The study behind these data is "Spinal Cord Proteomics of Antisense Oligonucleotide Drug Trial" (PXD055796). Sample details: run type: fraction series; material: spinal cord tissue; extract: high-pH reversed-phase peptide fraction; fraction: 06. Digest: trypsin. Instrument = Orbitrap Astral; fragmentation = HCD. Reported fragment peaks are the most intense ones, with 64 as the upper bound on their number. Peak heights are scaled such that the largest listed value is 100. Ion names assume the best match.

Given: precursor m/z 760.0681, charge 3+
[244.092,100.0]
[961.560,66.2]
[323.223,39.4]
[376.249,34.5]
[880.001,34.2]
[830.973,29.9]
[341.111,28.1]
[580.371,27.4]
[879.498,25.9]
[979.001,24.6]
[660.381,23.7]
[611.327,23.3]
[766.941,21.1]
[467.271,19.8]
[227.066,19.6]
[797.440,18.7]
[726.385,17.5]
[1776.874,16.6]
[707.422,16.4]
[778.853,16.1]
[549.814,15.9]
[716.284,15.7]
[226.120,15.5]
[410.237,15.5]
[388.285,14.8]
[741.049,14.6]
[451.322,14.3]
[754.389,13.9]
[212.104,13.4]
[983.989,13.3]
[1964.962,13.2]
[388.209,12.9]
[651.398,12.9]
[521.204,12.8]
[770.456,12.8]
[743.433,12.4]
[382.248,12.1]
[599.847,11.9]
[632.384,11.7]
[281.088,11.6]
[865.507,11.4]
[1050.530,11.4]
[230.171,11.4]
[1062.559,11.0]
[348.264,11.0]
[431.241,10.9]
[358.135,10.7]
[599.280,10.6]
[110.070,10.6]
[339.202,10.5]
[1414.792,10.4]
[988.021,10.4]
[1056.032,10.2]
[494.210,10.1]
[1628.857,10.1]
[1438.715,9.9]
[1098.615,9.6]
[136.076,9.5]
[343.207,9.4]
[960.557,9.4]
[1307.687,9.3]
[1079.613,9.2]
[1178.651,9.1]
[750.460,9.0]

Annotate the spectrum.
244.092 -> b2; 961.560 -> y6; 880.001 -> y14^2 M+1; 830.973 -> y13^2; 341.111 -> b3-NH3; 580.371 -> y2; 879.498 -> y14^2; 766.941 -> y11^2; 227.066 -> b2-NH3; 549.814 -> y7^2; 226.120 -> internal-PGA; 410.237 -> internal-PGAIA; 451.322 -> y1; 754.389 -> parent-NH3^3; 388.209 -> internal-IHH; 651.398 -> y3; 521.204 -> b4; 358.135 -> b3; 110.070 -> immonium H; 339.202 -> internal-PGAI; 1098.615 -> y7; 136.076 -> immonium Y; 750.460 -> y4

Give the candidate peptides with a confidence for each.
{"DQNYPGAIAIHHPNVAEK(+304.21)": "99%"}

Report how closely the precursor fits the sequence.
We calculate m/z 760.0682, so the error is -0.1 ppm.

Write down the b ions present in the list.
b2, b3 and b4.